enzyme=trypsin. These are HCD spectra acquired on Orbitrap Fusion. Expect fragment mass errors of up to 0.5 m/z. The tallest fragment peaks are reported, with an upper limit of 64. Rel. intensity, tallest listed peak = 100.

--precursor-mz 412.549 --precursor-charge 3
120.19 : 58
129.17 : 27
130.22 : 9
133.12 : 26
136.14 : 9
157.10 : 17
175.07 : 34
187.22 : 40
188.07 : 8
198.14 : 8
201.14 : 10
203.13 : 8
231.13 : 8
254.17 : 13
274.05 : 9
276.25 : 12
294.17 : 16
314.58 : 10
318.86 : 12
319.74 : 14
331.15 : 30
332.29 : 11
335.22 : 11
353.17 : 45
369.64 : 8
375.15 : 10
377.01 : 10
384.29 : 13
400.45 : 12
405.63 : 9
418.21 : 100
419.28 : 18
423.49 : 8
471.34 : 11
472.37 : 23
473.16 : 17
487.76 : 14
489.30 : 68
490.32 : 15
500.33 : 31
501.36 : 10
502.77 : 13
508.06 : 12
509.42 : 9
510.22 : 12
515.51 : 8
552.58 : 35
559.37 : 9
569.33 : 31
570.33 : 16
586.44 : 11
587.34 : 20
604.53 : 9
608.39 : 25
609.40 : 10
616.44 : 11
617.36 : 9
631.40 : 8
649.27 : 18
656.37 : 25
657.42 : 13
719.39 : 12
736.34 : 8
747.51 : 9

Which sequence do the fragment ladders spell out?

The precursor at m/z 412.549, charge 3+, has a neutral mass of 1234.625 Da.

y series, C-terminal end first, starting from the mass of water plus a proton (19.018):
y1 175.07: +156.05 = R
y? 331.15: +156.08 = a mass that would fit R, or G + V
y? 418.21: +87.06 = S
y? 489.30: +71.09 = A
y? 649.27: +159.97 = C(+57.02)
y? 736.34: +87.07 = S
The gap from the last y ion to the whole peptide (MH+) is 499.29, which corresponds to a gap, not read here

b-ion series, N-terminus onward, starting at 1.007 (a proton):
b2 254.17: +253.16 = a mass that would fit P + R
b3 353.17: +99.00 = V
b4 500.33: +147.16 = F
b5 587.34: +87.01 = S

What the steps support is {253.16}VFSC(cam)AS{156.08}R; they leave the rest open.

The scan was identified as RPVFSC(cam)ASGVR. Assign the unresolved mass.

253.16 = RP (calculated 253.154)
156.08 = GV (calculated 156.090)
Total: 1234.624 Da calculated, 1234.625 Da from the precursor.

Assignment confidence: confident, 99%
Ions assigned:
ion	m/z
y1	175.07
y3	331.15
y4	418.21
y5	489.30
y6	649.27
y7	736.34
b2	254.17
b3	353.17
b4	500.33
b5	587.34
b5(2+)	294.17
y1-H2O	157.10
y6-H2O	631.40
b3-H2O	335.22
b5-H2O	569.33
imm F	120.19
y4+i	419.28
y5+i	490.32
b4+i	501.36